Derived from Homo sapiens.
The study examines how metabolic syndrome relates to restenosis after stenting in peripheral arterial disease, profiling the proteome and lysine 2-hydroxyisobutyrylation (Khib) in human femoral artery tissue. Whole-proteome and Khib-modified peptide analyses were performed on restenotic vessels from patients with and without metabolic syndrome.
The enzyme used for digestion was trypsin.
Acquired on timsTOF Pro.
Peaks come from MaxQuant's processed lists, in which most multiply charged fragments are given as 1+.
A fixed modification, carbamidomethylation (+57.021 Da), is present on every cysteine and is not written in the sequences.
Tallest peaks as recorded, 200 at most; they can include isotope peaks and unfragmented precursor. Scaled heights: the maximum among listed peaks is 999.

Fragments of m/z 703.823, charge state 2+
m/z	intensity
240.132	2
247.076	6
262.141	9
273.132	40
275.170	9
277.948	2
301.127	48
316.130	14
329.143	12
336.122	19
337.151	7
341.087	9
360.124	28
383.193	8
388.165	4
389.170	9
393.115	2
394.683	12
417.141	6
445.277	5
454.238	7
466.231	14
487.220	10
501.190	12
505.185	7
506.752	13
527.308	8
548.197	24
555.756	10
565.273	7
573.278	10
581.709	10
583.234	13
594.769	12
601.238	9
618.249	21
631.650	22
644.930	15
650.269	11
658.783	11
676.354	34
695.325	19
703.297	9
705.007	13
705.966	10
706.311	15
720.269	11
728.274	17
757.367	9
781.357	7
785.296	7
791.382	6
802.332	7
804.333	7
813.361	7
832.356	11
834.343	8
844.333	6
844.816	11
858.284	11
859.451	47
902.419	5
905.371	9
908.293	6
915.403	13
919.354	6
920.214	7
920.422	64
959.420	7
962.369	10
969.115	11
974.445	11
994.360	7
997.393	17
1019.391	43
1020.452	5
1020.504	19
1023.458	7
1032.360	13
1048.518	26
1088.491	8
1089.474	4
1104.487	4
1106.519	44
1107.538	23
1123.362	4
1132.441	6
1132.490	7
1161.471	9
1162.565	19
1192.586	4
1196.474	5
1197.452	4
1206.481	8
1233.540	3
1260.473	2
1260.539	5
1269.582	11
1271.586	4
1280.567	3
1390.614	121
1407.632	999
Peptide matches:
#1 HYSCPTSEGIQK (90%)
Formula: C59H91N17O21S | Calculated monoisotopic mass: 1405.6296 Da | Intensity explained: 15% | Taxon: Homo sapiens | Observed mass: 1405.631 Da
Identified fragments: y2 +QK at 275.17, y4 +GI at 445.28, y8 at 859.45, y10 +SC at 1106.52, y11 +Y at 1269.58, b2 +HY at 301.13, b3 +S at 388.17, b4 +C at 548.20, b8 at 962.37, b9 +G at 1019.39, b10 +I at 1132.49, b11 +Q at 1260.54, y10-H2O at 1088.49, y10-NH3 at 1089.47, b6-H2O at 728.27, b9-H2O++ at 501.19, a2 at 273.13, a10 at 1104.49